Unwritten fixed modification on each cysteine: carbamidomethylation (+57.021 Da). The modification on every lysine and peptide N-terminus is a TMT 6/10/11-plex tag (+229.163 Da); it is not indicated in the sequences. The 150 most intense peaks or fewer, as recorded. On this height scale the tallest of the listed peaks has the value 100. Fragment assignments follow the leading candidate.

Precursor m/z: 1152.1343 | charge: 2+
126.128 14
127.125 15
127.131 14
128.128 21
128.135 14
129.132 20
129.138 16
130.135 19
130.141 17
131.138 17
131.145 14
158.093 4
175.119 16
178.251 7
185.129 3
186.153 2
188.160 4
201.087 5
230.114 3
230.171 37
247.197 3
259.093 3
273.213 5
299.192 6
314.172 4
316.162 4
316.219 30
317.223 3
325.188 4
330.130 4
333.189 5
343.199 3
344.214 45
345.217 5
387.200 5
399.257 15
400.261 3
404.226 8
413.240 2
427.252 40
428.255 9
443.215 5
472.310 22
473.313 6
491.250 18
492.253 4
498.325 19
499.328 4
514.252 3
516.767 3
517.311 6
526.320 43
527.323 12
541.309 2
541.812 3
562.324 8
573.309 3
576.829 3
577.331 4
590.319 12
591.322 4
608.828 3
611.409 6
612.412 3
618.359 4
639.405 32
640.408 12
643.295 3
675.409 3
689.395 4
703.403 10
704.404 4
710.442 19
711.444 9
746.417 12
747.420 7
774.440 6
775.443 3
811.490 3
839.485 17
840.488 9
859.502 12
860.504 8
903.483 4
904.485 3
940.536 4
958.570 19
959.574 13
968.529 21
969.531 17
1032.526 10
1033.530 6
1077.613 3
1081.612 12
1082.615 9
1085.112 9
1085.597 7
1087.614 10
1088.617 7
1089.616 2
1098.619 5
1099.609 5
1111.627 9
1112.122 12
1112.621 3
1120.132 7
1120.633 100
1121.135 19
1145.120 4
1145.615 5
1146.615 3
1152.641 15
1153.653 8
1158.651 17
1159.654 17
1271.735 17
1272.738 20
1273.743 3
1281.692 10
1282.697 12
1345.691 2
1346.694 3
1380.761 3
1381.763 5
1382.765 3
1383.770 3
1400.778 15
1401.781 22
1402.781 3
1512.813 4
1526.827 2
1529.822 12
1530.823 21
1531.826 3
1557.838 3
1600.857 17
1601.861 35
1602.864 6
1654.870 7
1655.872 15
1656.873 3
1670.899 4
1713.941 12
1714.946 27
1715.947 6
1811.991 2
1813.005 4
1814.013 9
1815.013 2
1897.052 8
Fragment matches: 175.12: y1+ +R, 333.19: y3+ +GT, 404.23: y4+ +A, 517.31: y5+ +L, 618.36: y6+ +T, 689.40: y7+ +A, 746.42: y8+ +G, 859.50: y9+ +L, 958.57: y10+ +V, 1087.61: y11+ +E, 1158.65: y12+ +A, 1271.74: y13+ +L, 1400.78: y14+ +E, 1529.82: y15+ +E, 1600.86: y16+ +A, 1713.94: y17+ +L, 1813.01: y18+ +V, 344.21: b1+ +N, 491.25: b2+ +M[Oxidation], 590.32: b3+ +V, 703.40: b4+ +L, 774.44: b5+ +A, 903.48: b6+ +E, 1032.53: b7+ +E, 1345.69: b10+ +LAE, 1557.84: b12+ +VL, 158.09: y1-NH3+, 316.16: y3-NH3+, 387.20: y4-NH3+, 427.25: b2-CH4SO+, 526.32: b3-CH4SO+, 639.41: b4-CH4SO+, 710.44: b5-CH4SO+, 839.49: b6-CH4SO+, 968.53: b7-CH4SO+, 1081.61: b8-CH4SO+, 1281.69: b10-CH4SO+, 1380.76: b11-CH4SO+, 316.22: a1+, 562.32: a3+, 675.41: a4+, 1120.13: parent-CH4SO++, 230.11: int(GAT), 314.17: int(LAE), 330.13: int(AEE), 343.20: int(LGAT), 413.24: int(VLAE), 443.22: int(LAEE), 230.17: whole tag, 126.13: tag reporter, 127.13: tag reporter, 127.13: tag reporter, 128.13: tag reporter, 128.14: tag reporter, 129.13: tag reporter, 129.14: tag reporter, 130.14: tag reporter, 130.14: tag reporter, 131.14: tag reporter, 131.15: tag reporter, 317.22: a1+ 13C, 345.22: b1+ 13C, 428.26: b2-CH4SO+ 13C, 492.25: b2+ 13C, 527.32: b3-CH4SO+ 13C, 591.32: b3+ 13C, 640.41: b4-CH4SO+ 13C, 704.40: b4+ 13C, 711.44: b5-CH4SO+ 13C, 747.42: y8+ 13C, 775.44: b5+ 13C, 840.49: b6-CH4SO+ 13C, 860.50: y9+ 13C, 904.49: b6+ 13C, 959.57: y10+ 13C, 969.53: b7-CH4SO+ 13C, 1033.53: b7+ 13C, 1082.62: b8-CH4SO+ 13C, 1088.62: y11+ 13C, 1089.62: y11+ 13C2, 1159.65: y12+ 13C, 1272.74: y13+ 13C, 1273.74: y13+ 13C2, 1282.70: b10-CH4SO+ 13C, 1346.69: b10+ 13C, 1381.76: b11-CH4SO+ 13C, 1382.77: b11-CH4SO+ 13C2, 1383.77: b11-CH4SO+ 13C3, 1401.78: y14+ 13C, 1402.78: y14+ 13C2, 1530.82: y15+ 13C, 1531.83: y15+ 13C2
Peptide call: NM[Oxidation]VLAEELAEVLGATLAGTR
Reliability: 0.99
Close rivals: nothing close
Modified residues: oxidation on M2
Theoretical neutral mass: 2302.2405 Da
Intensity explained: 68%
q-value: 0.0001
Protein match: Electron transfer flavoprotein alpha/beta-subunit (Dhaf_2775, B8FX80)
Taxon: Desulfitobacterium hafniense
Residues the ladder does not order: G18-T19

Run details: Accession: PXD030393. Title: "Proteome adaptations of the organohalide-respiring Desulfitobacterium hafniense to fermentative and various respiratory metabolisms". The biological source of the sample is Desulfitobacterium hafniense DCB-2. Sample details: strain: DCB-2; material: cells; extract: OFF-Gel peptide fraction; fraction: 01. The protease here was trypsin. Fragmentation by HCD; spectra measured on Orbitrap Fusion Lumos.